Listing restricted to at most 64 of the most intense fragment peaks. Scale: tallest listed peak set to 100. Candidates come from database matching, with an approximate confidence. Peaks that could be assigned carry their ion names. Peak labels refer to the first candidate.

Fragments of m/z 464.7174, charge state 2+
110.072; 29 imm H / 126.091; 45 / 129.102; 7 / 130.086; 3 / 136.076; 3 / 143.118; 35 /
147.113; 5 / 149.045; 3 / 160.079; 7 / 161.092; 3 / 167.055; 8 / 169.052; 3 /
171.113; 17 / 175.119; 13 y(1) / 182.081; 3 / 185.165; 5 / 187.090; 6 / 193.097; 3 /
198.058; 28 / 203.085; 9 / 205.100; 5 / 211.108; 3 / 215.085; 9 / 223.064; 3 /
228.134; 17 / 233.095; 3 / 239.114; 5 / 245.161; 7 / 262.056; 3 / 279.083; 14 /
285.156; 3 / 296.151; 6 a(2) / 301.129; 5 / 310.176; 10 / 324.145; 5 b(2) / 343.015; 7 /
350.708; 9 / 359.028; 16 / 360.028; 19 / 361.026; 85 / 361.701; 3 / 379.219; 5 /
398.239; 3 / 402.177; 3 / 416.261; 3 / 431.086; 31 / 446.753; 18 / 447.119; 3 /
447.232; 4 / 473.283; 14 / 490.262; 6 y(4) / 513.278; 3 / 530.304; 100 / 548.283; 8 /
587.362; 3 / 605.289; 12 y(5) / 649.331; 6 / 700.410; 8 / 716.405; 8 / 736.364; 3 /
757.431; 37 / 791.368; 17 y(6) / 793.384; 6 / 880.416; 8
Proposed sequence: HWDESVR
Confidence: 0.90
Cleavages seen: 4 of 6
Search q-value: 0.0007
Protein's organism: Phaffia rhodozyma
Observed mass: 927.420 Da
Residues the ladder does not order: E4-V6

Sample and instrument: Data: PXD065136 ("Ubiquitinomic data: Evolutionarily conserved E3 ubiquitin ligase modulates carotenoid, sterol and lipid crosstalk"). The biological material was derived from Phaffia rhodozyma. Recorded for this sample: strain: CBS 6938; genotype: wild type; material: cells; time: 12 h culture; extract: K-ε-GG ubiquitin remnant peptide enrichment. Digestion enzyme: trypsin. Instrument: Q Exactive HF-X, HCD.